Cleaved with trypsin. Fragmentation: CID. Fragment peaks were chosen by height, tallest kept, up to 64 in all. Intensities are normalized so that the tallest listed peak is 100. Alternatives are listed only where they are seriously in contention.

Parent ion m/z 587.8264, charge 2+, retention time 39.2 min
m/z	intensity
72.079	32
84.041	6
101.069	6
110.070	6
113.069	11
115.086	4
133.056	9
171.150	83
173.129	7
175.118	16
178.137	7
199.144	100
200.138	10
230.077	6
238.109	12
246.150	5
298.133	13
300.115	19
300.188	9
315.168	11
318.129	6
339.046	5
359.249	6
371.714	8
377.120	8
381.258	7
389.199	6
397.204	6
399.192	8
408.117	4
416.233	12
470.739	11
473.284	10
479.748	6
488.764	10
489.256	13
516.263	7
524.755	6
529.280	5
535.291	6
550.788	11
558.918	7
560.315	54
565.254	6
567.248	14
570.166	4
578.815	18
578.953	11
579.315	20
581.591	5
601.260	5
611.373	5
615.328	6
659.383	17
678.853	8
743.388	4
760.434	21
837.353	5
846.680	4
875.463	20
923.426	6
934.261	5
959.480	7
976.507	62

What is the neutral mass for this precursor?
1173.638 Da [(m/z − 1.00728) × 2].

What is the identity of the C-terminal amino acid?
Arginine (R).

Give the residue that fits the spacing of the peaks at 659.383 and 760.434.
Spacing 101.051 -> threonine (T), residue mass 101.048.

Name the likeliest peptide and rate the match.
VVTDTVSNIAR, 0.99

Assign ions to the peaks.
- imm V, 72.079
- a_2, 171.150
- y_1, 175.118
- b_2, 199.144
- b_3, 300.188
- internal SNI, 315.168
- internal TDT, 318.129
- y_7-H2O^2, 371.714
- b_4-H2O, 397.204
- y_4, 473.284
- y_9-H2O^2, 479.748
- y_9^2, 488.764
- b_5, 516.263
- y_10-H2O^2, 529.280
- y_5, 560.315
- prec-H2O^2, 578.815
- prec-NH3^2, 579.315
- b_6, 615.328
- y_6, 659.383
- y_7, 760.434
- y_8, 875.463
- y_9-NH3, 959.480
- y_9, 976.507

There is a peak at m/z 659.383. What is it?
The peak at m/z 659.383 is y_6: the last 6 residues (VSNIAR), charge 1+.

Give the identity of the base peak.
m/z 199.144 corresponds to b_2, i.e. the first 2 residues (VV), charge 1+.

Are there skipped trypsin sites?
Count: 0.

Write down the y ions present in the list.
y1, y4, y5, y6, y7, y8 and y9.